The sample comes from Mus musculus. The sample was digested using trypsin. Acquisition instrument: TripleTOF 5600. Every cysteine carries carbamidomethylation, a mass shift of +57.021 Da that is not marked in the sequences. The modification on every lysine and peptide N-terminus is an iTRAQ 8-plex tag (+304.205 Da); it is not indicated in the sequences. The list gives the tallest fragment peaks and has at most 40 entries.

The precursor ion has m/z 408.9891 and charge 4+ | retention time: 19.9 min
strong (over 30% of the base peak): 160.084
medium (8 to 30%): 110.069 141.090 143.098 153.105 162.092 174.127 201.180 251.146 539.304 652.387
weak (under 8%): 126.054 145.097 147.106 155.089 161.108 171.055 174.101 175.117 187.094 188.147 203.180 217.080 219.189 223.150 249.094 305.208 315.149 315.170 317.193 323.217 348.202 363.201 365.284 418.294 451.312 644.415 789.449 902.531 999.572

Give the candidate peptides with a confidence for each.
ISEPLHIHQVR [firm]

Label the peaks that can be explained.
mz,ion
110.069,H immonium
175.117,y1
348.202,PLH internal
418.294,b1
539.304,y4
652.387,y5
789.449,y6
902.531,y7
999.572,y8